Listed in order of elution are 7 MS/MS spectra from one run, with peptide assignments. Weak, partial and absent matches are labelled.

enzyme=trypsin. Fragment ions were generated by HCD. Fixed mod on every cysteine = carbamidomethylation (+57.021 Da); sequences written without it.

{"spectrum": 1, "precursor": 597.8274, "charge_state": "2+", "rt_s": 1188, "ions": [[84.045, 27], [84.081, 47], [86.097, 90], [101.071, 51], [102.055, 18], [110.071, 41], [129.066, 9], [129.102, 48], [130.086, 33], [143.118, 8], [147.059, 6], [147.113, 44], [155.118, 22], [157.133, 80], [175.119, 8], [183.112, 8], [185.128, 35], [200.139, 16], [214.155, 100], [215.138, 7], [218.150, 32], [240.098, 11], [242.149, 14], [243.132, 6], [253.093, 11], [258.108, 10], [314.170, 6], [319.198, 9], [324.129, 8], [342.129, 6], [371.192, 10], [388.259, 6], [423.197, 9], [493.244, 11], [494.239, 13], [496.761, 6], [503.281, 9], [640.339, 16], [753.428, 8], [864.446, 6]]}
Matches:
1. ALEQLHDAVAK - 0.99
Error: -0.2 ppm
Observed mass: 1193.640 Da
Explained peaks: {"internal QL-CO": 214.155, "imm L/I": 86.097, "a2": 157.133, "imm Q": 101.071, "y1-H2O": 129.102, "imm K-NH3": 84.081, "y1": 147.113, "imm H": 110.071, "b2": 185.128, "y1-NH3": 130.086, "y2": 218.150, "imm E-H2O": 84.045, "imm E": 102.055, "y2-H2O": 200.139, "y6": 640.339, "internal QL": 242.149, "internal QLHD": 494.239, "internal EQ-H2O": 240.098, "internal HD": 253.093, "internal LEQ": 371.192, "internal EQ": 258.108, "internal HDAV": 423.197, "y5": 503.281, "y7": 753.428, "internal HDA": 324.129, "internal LE-CO": 215.138, "y4": 388.259, "internal LE": 243.132, "y9-H2O++": 496.761, "b3": 314.170}

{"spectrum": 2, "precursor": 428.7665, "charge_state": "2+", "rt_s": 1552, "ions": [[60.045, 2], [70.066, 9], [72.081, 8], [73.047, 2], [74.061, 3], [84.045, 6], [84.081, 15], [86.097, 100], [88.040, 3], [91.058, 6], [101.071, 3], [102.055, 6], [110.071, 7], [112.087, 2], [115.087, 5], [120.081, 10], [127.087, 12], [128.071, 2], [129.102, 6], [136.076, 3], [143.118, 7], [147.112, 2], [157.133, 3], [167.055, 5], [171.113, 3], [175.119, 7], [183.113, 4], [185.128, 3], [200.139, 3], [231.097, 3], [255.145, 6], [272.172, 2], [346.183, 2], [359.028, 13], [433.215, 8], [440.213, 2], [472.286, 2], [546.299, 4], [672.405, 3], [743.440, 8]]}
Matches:
1. LSIASIPR - 0.65
Observed mass: 855.518 Da
Explained peaks: {"imm L/I": 86.097, "imm P": 70.066, "y7": 743.440, "y1": 175.119, "y2-NH3": 255.145, "b2-H2O": 183.113, "internal IA-CO": 157.133, "internal IA": 185.128, "imm R-NH3": 112.087, "b5": 472.286, "y2": 272.172, "imm S": 60.045}

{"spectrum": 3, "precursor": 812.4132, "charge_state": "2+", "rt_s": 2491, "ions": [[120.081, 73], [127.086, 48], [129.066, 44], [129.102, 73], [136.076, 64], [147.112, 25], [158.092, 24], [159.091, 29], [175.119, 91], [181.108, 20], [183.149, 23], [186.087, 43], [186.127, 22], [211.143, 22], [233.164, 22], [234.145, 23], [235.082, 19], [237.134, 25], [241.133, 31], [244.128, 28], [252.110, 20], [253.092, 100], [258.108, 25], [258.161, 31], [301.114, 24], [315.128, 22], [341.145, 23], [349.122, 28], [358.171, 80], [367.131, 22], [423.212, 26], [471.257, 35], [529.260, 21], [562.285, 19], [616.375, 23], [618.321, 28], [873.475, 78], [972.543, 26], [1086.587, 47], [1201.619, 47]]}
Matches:
1. WVHDNVGAEVAASLR - 0.90
Error: -2.9 ppm
Observed mass: 1622.812 Da
Explained peaks: {"y1": 175.119, "y9": 873.475, "y12": 1201.619, "y11": 1086.587, "a2": 258.161, "imm W": 159.091, "b3": 423.212, "y10": 972.543, "internal GAE": 258.108, "y1-NH3": 158.092, "y6": 616.375}

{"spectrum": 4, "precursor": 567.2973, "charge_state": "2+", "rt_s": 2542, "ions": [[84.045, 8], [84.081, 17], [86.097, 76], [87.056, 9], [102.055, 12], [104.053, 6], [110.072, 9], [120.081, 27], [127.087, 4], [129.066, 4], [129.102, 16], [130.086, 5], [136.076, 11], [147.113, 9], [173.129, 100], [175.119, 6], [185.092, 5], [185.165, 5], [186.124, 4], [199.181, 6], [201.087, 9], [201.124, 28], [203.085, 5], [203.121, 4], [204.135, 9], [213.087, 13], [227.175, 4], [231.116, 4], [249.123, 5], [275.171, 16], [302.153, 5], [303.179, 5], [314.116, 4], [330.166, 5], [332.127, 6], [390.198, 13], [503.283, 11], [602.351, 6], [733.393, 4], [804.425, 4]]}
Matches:
1. SLEAMVIDAGK - 0.99
Error: +0.2 ppm
Observed mass: 1132.580 Da
Explained peaks: {"a2": 173.129, "imm L/I": 86.097, "b2": 201.124, "imm K-NH3": 84.081, "y1-H2O": 129.102, "y3": 275.171, "y4": 390.198, "imm E": 102.055, "y5": 503.283, "y1": 147.113, "y2": 204.135, "internal EA": 201.087, "imm E-H2O": 84.045, "internal EAM": 332.127, "y6": 602.351, "imm M": 104.053, "internal AM": 203.085, "y1-NH3": 130.086, "b3": 330.166, "internal AMV": 302.153, "y7": 733.393, "internal MV-CO": 203.121, "internal EAM-H2O": 314.116, "y2-H2O": 186.124, "y8": 804.425, "internal MV": 231.116, "internal AG": 129.066}

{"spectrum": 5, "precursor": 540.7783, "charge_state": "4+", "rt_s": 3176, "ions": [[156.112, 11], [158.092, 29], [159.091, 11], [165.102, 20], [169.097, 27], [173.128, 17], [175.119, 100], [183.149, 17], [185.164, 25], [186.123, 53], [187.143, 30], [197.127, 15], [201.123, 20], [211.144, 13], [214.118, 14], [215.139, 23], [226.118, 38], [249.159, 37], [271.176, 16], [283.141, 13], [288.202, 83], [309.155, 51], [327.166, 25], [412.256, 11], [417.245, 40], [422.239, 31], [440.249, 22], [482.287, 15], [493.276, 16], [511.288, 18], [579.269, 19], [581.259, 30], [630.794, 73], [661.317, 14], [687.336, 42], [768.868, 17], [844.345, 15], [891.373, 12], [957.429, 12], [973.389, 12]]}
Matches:
1. LPAGTIAYLVNRDDEDELR - 0.98
Error: -0.8 ppm
Observed mass: 2159.084 Da
Explained peaks: {"y1": 175.119, "y2": 288.202, "y10++": 630.794, "internal VN-CO": 186.123, "y11++": 687.336, "y3": 417.245, "internal PAG": 226.118, "b5-H2O": 422.239, "internal TI-CO": 187.143, "y9++": 581.259, "y1-NH3": 158.092, "internal PA": 169.097, "internal PAGT": 327.166, "internal TI": 215.139, "b5": 440.249, "internal PAGTIA": 511.288, "y12++": 768.868, "a2": 183.149, "y2-NH3": 271.176, "internal TI-H2O": 197.127, "y5": 661.317, "internal VN": 214.118, "b2": 211.144, "y7": 891.373, "a5": 412.256}

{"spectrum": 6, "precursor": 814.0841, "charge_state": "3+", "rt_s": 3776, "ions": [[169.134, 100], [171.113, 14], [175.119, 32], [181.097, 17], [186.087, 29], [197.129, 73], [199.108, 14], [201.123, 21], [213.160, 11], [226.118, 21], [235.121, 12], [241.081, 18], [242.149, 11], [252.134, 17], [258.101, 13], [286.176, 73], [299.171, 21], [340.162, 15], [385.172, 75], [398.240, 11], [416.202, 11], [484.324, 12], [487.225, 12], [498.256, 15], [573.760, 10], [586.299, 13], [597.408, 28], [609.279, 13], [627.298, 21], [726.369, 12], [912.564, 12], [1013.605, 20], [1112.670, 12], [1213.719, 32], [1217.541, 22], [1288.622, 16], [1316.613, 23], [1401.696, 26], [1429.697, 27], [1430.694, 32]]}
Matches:
1. EEEEYRPAAAAVLPTADIEVPVA - 0.60
Observed mass: 2439.230 Da
Explained peaks: {"y3": 286.176, "b13 13C": 1430.694, "b13": 1429.697, "a13": 1401.696, "b12": 1316.613, "b11": 1217.541, "b2-H2O": 241.081, "a12": 1288.622, "y2-H2O": 171.113, "b11++": 609.279, "b10++": 573.760}

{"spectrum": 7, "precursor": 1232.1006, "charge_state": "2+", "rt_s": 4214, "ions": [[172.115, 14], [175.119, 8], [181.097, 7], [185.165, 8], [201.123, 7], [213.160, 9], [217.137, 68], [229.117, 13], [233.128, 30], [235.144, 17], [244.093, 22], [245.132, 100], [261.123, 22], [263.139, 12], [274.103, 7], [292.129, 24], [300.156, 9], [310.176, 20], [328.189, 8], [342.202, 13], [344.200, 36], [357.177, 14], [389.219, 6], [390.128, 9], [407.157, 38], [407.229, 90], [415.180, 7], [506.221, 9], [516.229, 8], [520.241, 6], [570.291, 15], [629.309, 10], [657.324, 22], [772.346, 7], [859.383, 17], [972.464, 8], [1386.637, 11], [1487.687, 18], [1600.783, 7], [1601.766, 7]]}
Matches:
1. MLVYQDLLTGDELLSDSYPYK - 0.99
Error: -2.5 ppm
Observed mass: 2462.187 Da
Explained peaks: {"b2": 245.132, "y3": 407.229, "a2": 217.137, "internal YQD": 407.157, "b3": 344.200, "internal YP-CO": 233.128, "internal YQ": 292.129, "internal QD": 244.093, "internal YP": 261.123, "y5": 657.324, "y2": 310.176, "y13": 1487.687, "y7": 859.383, "internal VY-CO": 235.144, "y4": 570.291, "internal QDL": 357.177, "internal DLL": 342.202, "internal DL": 229.117, "internal VY": 263.139, "y12": 1386.637, "internal LV": 213.160, "internal VYQD": 506.221, "y8": 972.464, "internal LV-CO": 185.165, "internal LS": 201.123, "internal TGD": 274.103, "internal GDEL": 415.180, "y6": 772.346, "y14": 1600.783, "y3-H2O": 389.219, "internal YQDL": 520.241}